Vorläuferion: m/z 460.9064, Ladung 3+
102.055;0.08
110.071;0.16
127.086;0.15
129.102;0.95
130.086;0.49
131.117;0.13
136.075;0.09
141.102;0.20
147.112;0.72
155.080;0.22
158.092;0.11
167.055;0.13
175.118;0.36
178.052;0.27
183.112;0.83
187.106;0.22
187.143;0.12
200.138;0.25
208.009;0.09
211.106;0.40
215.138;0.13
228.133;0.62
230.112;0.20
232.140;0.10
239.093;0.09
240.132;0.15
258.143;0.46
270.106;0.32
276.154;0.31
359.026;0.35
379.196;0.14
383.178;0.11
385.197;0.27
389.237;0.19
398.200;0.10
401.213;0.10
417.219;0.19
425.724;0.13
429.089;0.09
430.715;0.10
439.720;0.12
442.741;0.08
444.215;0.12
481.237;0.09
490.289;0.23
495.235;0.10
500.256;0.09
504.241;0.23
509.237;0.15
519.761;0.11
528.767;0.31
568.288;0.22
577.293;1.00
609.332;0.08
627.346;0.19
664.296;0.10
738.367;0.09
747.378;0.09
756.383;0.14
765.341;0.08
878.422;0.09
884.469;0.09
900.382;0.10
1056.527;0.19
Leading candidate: INPGDKEHTLEK (confidence 99%)
Mods: none; Molecular formula: C59H97N17O21; Bond coverage: 10 of 11; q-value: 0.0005; Taxon: Nitrospira moscoviensis; Residues the ladder does not order: I1-N2
Ions assigned:
y1	147.112
y2	276.154
y3	389.237
y4	490.289
y5	627.346
y6	756.383
y7^2	442.741
y8^2	500.256
y9	1056.527
y9^2	528.767
y10^2	577.293
y10^3	385.197
b2	228.133
y1-H2O	129.102
y1-NH3	130.086
y2-H2O	258.143
y5-H2O	609.332
y6-H2O	738.367
y9-H2O^2	519.761
y10-H2O^2	568.288
b2-NH3	211.106
a2	200.138
int PG-CO	127.086
int PG	155.080
int TL-CO	187.143
int TL	215.138
int PGD	270.106
int PGDK	398.200
int EHTL	481.237
int PGDKEH	664.296
imm(E)	102.055
imm(H)	110.071

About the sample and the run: Species sampled: Nitrospira moscoviensis. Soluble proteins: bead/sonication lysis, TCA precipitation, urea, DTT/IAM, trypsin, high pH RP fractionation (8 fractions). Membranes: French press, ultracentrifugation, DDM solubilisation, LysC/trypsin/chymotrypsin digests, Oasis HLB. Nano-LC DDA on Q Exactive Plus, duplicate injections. Sample conditions: run type: fraction series; strain: M-1; genome: NZ_CP011801.1; material: cells; medium: NOB mineral salts medium with nitrite; setting: membrane bioreactor, steady state; extract: soluble protein fraction, high pH reversed-phase fractionated; fraction: high pH fraction 1. Enzyme: trypsin.